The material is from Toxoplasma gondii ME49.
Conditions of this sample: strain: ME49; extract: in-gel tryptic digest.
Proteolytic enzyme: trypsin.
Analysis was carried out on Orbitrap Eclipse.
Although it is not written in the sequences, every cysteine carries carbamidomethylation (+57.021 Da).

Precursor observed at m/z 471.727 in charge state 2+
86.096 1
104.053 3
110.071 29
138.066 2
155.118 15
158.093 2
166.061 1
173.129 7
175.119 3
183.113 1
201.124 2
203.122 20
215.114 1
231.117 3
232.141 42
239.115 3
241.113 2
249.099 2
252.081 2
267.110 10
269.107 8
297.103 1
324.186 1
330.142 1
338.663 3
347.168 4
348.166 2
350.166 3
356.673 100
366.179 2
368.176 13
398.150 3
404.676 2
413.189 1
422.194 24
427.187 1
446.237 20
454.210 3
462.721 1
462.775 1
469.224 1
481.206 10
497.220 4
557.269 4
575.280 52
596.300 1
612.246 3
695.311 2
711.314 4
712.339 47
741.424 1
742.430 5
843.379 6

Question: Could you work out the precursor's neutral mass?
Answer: It comes to 941.439 Da, via (m/z − 1.00728) × 2.

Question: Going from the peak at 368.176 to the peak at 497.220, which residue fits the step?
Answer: The distance between the peaks is 129.044, which fits the residue mass of glutamate (E), 129.043.

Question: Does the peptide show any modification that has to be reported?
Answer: No, nothing to report.

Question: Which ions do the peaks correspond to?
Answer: {"M immonium": 104.053, "H immonium": 110.071, "y_1-NH3": 158.093, "y_1": 175.119, "a_2": 203.122, "y_2-NH3": 215.114, "b_2": 231.117, "y_2": 232.141, "internal-HE-CO": 239.115, "internal-MH-CO": 241.113, "internal-HE-H2O": 249.099, "internal-HE": 267.110, "internal-MH": 269.107, "y_3-NH3": 330.142, "y_3": 347.168, "internal-HEV-H2O": 348.166, "b_3-H2O": 350.166, "y_6^2+": 356.673, "internal-HEV": 366.179, "b_3": 368.176, "internal-MHE": 398.150, "y_7-H2O^2+": 413.189, "y_7^2+": 422.194, "y_4": 446.237, "parent-H2O^2+": 462.721, "a_4": 469.224, "internal-HEVD": 481.206, "b_4": 497.220, "y_5-H2O": 557.269, "y_5": 575.280, "y_6-NH3": 695.311, "b_6": 711.314, "y_6": 712.339, "y_7": 843.379}

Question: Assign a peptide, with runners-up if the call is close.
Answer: VMHEVDGR - confident

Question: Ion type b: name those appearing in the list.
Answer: b2, b3, b4 and b6.

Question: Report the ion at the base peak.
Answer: Ion: y_6^2+. m/z: 356.673. Corresponds to the last 6 residues (HEVDGR), charge 2+.